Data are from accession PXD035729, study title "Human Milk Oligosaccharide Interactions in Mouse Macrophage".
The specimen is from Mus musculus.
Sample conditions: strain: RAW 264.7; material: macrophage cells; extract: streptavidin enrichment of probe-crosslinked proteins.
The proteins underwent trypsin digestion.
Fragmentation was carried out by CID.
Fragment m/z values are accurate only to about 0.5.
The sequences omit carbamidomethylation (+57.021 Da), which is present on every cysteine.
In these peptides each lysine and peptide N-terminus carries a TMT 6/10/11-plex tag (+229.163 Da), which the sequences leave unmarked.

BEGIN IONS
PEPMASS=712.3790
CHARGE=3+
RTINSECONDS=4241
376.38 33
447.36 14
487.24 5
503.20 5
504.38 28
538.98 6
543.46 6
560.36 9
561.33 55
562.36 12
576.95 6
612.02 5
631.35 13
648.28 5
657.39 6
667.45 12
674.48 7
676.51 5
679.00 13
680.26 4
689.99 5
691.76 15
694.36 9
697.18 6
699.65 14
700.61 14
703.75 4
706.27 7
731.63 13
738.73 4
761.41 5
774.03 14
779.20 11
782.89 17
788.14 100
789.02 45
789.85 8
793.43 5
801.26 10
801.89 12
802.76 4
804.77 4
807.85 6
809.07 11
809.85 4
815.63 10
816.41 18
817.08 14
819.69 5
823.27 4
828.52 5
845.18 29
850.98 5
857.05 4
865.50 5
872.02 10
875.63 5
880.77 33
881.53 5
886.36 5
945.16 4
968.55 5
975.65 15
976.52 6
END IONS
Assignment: SVTN(deam)EDVTQEQLGGAK
Posterior probability: 70%
Lower-ranked matches: SVTNEDVTQ(deam)EQLGGAK (10%)
Measured neutral mass: 2134.115 Da
Annotated peaks for the first candidate: b12++ = 788.14, y4 = 561.33, b15++ = 880.77, y1 = 376.38, b14++ = 845.18, y3 = 504.38, b13++ = 816.41, b7 = 975.65, y2 = 447.36, b11++ = 731.63, y4 isotope = 562.36, b10++ = 667.45, b12-H2O++ = 779.20, y5 = 674.48, b7 isotope = 976.52, b5 = 761.41